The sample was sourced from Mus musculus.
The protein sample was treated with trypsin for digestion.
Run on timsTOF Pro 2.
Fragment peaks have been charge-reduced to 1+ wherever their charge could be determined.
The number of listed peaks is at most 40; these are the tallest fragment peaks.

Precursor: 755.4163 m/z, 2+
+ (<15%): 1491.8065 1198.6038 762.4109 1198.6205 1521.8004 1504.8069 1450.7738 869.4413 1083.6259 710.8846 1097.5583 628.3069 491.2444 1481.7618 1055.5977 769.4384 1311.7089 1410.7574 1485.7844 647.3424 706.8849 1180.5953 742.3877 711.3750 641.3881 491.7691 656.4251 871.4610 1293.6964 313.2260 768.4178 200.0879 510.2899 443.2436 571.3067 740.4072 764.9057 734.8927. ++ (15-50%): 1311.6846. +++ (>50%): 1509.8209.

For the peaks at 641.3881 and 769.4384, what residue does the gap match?
The interval measures 128.0503 and matches glutamine (Q), residue mass 128.0586.

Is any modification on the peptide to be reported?
No, nothing to report.

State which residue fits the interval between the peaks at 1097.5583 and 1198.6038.
The gap equals 101.0455 and corresponds to threonine (T), which has a residue mass of 101.0477.

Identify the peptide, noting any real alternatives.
{"VVLTDLQLHSGEAK": "very strong"}

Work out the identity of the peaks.
1509.82 [precursor], 1311.68 [y12], 1198.60 [y11], 869.44 [y8], 1097.56 [y10], 628.31 [y6], 491.24 [y5], 769.44 [b7], 1410.76 [y13], 647.34 [y12-H2O^2], 1180.60 [y11-H2O], 641.39 [b6], 491.77 [y9^2], 1293.70 [y12-H2O], 510.29 [b9^2]

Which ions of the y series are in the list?
y5, y6, y8, y9, y10, y11, y12 and y13.

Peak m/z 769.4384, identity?
The ion observed at m/z 769.4384 is b7. It represents the first 7 residues (VVLTDLQ), charge 1+.

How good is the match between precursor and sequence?
Computed m/z 755.4172, giving -1.2 ppm error.